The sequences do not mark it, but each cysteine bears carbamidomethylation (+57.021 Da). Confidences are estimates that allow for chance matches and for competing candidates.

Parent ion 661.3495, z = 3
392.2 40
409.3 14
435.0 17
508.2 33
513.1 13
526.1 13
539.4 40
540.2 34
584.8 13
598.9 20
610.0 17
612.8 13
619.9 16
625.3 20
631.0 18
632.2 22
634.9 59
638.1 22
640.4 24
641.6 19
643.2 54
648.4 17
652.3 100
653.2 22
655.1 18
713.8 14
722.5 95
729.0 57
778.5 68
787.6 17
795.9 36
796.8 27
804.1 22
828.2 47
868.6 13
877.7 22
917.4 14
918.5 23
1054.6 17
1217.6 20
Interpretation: EVVVVDQVADYLIFNMK
ID confidence: 99%
Chemical formula: C91H144N20O27S
Intensity explained: 55%
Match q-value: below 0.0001
Residues whose order the peaks leave open: E1-V2, D6-V8, A9-D10, N15-K17
Matched peaks: 392.2 (y3), 539.4 (y4), 652.3 (y5), 729.0 (y12++), 778.5 (y13++), 828.2 (y14++), 877.7 (y15++), 435.0 (b8++), 1054.6 (b10), 1217.6 (b11), 722.5 (b13++), 795.9 (b14++), 409.3 (b4-H2O), 508.2 (b5-H2O), 868.6 (b8 or y15-H2O++), 653.2 (y5 M+1)

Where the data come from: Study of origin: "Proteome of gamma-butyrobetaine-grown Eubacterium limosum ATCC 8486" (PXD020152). The sample material stems from Eubacterium limosum. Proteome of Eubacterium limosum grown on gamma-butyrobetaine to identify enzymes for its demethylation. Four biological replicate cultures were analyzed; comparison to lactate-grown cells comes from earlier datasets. Experimental condition: strain: ATCC 8486; genome: CP019962.1; material: cells; treatment: gamma-butyrobetaine as growth substrate; dose: 50 mM; medium: defined anaerobic low salt medium. The digest was prepared with trypsin. Acquisition instrument: Orbitrap Fusion. Fragment m/z values are accurate only to about 0.5.